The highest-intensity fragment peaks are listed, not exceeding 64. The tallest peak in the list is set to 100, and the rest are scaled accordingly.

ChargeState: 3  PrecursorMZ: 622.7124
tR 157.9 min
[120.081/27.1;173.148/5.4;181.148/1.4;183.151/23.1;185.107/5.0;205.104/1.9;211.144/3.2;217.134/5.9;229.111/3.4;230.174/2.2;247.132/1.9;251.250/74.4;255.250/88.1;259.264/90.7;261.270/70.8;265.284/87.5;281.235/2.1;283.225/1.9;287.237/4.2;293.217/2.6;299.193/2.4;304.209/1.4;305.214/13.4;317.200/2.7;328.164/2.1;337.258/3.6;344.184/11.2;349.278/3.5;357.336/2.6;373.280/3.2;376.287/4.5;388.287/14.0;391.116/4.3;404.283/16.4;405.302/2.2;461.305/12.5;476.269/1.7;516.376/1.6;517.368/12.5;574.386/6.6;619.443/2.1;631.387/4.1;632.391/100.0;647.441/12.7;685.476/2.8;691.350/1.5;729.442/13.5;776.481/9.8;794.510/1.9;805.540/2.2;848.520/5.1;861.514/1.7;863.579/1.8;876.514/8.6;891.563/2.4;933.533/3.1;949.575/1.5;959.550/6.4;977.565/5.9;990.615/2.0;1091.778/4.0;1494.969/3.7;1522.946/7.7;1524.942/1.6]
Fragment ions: imm F 120.081, y2 247.132, whole tag 305.214, y3 344.184, a1 376.287, b1 404.283, b2 517.368, b3 632.391, TIK[+304.2071] internal 647.441, b4 729.442, y4 776.481, FTIK[+304.2071] internal 794.510, a5 848.520, b5 876.514, PFTIK[+304.2071] internal 891.563, b6-H2O 959.550, b6 977.565, y6 990.615, b8 1522.946
Candidate: [+304.2071]-VLDPFTIK[+304.2071]PLD (prob. 0.70) / [+304.2071]-VIDPFTIK[+304.2071]PLD (prob. 0.25)
These differ only by I and L, which have the same mass.

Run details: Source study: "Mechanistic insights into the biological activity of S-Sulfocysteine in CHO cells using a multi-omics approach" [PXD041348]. Sample source (organism): Cricetulus griseus. Enzyme used for proteolysis: trypsin. The instrument used was timsTOF Pro.